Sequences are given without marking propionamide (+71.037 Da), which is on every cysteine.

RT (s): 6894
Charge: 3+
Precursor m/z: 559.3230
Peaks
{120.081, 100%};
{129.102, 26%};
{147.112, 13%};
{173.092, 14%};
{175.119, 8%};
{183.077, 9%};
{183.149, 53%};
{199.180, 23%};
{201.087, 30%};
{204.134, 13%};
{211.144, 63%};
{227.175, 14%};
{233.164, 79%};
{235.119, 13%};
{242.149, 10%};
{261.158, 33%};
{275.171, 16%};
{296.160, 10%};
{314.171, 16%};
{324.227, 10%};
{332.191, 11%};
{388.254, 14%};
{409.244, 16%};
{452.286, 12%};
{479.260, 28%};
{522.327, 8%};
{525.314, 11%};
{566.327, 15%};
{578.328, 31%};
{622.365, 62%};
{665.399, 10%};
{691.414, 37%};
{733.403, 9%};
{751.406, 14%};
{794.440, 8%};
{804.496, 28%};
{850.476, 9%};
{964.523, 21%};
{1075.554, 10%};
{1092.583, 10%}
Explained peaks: {"y1 +K": 147.112, "y2 +G": 204.134, "y3 +A": 275.171, "y4 +L": 388.254, "y5 +H": 525.314, "y6 +P": 622.365, "y7 +E": 751.406, "y8 +V": 850.476, "y9 +N": 964.523, "y10 +Q": 1092.583, "b2 +LF": 261.158, "y1-H2O": 129.102, "y7-H2O": 733.403, "y10-NH3": 1075.554, "a2": 233.164, "internal-PL-CO": 183.149, "internal-LI-CO": 199.180, "internal-PL": 211.144, "internal-LI": 227.175, "internal-PH": 235.119, "internal-IQ": 242.149, "internal-PLI": 324.227, "internal-PLIQ": 452.286, "internal-PLIQN": 566.327, "internal-PLIQNV": 665.399, "imm. F": 120.081}
First choice: LFPLIQNVEPHLAGK, almost certain
Precursor error: +0.9 ppm | Share of listed intensity explained: 72% | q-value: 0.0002

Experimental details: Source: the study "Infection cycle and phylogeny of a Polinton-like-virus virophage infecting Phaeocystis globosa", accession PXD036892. Proteolysis: trypsin. Fragmentation was carried out by HCD.